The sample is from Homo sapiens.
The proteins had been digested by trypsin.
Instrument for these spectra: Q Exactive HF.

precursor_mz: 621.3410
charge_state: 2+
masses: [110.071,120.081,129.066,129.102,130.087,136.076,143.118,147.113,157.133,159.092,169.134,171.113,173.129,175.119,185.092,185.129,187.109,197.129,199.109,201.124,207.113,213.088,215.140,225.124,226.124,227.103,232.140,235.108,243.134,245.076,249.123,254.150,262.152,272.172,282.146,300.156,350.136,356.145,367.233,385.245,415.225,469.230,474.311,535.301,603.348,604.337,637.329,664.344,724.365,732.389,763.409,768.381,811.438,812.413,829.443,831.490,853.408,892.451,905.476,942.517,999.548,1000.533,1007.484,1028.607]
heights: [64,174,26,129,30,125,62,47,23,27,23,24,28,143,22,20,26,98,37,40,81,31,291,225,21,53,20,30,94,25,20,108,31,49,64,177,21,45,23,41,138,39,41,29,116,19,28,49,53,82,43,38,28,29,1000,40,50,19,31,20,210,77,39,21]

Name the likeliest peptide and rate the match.
ELGLPEELVSR
Assignment confidence: 99%

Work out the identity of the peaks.
175.119 y1, 262.152 y2, 603.348 y5, 732.389 y6, 829.443 y7, 415.225 y7²⁺, 999.548 y9, 243.134 b2, 300.156 b3, 768.381 b7, 811.438 y7-H2O, 812.413 y7-NH3, 225.124 b2-H2O, 282.146 b3-H2O, 215.140 a2, 143.118 internal LG-CO, 171.113 internal LG, 187.109 internal VS, 199.109 internal PE-CO, 227.103 internal PE, 356.145 internal PEE, 469.230 internal LPEE

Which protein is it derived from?
GMP synthase [glutamine-hydrolyzing] (GMPS, P49915), residues 425 to 435.

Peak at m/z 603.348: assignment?
What appears at m/z 603.348 is y5, namely the last 5 residues (ELVSR), charge 1+.

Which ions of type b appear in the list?
b2, b3 and b7.